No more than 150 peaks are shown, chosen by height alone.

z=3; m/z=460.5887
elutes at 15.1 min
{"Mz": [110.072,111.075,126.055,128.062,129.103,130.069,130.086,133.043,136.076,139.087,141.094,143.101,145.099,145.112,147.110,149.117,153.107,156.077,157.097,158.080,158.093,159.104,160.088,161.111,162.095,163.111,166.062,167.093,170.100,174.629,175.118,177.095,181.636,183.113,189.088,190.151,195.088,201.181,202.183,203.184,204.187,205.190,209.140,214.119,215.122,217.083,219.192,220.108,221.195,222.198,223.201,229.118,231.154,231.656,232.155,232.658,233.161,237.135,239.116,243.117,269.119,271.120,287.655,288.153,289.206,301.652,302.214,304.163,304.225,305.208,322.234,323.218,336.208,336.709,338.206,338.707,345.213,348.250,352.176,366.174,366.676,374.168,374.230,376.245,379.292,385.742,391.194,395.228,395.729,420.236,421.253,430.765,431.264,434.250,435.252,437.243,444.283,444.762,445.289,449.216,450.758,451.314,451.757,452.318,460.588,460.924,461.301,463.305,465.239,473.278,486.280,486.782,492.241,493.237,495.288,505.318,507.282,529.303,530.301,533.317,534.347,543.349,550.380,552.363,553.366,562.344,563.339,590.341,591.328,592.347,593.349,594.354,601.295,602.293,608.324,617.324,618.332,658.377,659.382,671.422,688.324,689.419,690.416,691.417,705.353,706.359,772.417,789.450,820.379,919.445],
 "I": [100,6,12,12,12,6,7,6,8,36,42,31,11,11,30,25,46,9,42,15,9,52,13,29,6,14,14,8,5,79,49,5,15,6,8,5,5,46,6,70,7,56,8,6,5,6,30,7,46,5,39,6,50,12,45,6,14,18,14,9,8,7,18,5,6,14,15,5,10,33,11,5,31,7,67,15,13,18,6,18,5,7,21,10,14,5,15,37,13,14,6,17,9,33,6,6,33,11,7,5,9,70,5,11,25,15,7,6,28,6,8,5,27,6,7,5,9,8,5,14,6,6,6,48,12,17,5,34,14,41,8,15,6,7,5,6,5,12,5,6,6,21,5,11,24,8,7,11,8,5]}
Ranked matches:
- [+304.2054]-RVN[+0.9840]NVTSER (prob. 75%)
Neutral mass: 1378.744 Da
Fragment annotation:
338.206  b3(2+)
175.118  y1
395.228  b4(2+)
492.241  y4
460.588  prec(3+)
705.353  y6
338.707  b3(2+) 13C
460.924  prec(3+) 13C
391.194  y3
395.729  b4(2+) 13C
658.377  b3-NH3
444.762  b5(2+)
789.450  b4
158.093  y1-NH3
486.280  b6-H2O(2+)
820.379  y7
706.359  y6 13C
374.168  y3-NH3
495.288  b6(2+)
772.417  b4-NH3
688.324  y6-NH3
543.349  b2-NH3
919.445  y8
486.782  b6-H2O(2+) 13C
304.163  y2
659.382  b3-NH3 13C

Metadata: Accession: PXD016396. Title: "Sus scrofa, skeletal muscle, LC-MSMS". The sample analysed here came from Sus scrofa domesticus. Proteins were subjected to digestion with trypsin. Measured on Orbitrap Fusion (HCD).